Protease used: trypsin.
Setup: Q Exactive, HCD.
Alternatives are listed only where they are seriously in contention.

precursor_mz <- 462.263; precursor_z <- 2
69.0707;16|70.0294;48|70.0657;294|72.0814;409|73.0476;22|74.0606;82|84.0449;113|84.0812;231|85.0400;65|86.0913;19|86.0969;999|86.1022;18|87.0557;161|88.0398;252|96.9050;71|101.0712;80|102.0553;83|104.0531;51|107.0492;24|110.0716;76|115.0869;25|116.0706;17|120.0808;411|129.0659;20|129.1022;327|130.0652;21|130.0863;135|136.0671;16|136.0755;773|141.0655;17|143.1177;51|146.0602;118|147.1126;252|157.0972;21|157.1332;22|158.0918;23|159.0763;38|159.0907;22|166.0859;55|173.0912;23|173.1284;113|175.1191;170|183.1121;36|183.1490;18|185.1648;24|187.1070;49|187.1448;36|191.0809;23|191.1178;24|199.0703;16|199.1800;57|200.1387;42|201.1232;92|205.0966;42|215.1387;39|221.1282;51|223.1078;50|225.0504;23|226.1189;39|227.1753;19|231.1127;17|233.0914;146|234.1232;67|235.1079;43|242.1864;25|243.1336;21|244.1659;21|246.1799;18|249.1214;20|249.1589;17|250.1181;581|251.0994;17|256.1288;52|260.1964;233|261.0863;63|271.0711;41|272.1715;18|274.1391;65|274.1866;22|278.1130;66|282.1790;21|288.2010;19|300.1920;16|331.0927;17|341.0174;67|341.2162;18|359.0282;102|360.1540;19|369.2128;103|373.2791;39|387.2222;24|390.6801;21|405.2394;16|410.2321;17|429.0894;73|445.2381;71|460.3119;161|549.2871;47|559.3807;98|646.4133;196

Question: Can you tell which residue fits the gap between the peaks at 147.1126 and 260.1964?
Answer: The residue matching the gap of 113.0838 is leucine or isoleucine (L/I), residue mass 113.0841.

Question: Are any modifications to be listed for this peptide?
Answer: No, nothing to report.

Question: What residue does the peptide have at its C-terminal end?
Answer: K, lysine.

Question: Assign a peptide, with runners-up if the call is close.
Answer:
#1 NYSVSILK [0.99]

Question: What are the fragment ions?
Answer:
| m/z | ion |
|---|---|
| 72.0814 | imm V |
| 84.0812 | imm K-NH3 |
| 86.0969 | imm L/I |
| 87.0557 | a1 |
| 129.1022 | y1-H2O |
| 130.0863 | y1-NH3 |
| 136.0755 | imm Y |
| 147.1126 | y1 |
| 173.1284 | internal-SI-CO |
| 183.1121 | internal-SI-H2O |
| 187.1070 | internal-SV |
| 199.1800 | internal-IL-CO |
| 201.1232 | internal-SI |
| 227.1753 | internal-IL |
| 242.1864 | y2-H2O |
| 250.1181 | a2 |
| 256.1288 | internal-SVS-H2O |
| 260.1964 | y2 |
| 261.0863 | b2-NH3 |
| 274.1391 | internal-SVS |
| 278.1130 | b2 |
| 282.1790 | internal-VSI-H2O |
| 300.1920 | internal-VSI |
| 373.2791 | y3 |
| 387.2222 | internal-SVSI |
| 405.2394 | y7 2+ |
| 460.3119 | y4 |
| 559.3807 | y5 |
| 646.4133 | y6 |

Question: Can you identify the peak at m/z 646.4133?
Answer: The peak at m/z 646.4133 is the ion y6, which here means the last 6 residues (SVSILK), charge 1+.

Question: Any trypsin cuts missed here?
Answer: No missed cleavages.

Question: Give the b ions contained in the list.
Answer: b2.

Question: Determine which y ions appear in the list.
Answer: y1, y2, y3, y4, y5, y6 and y7.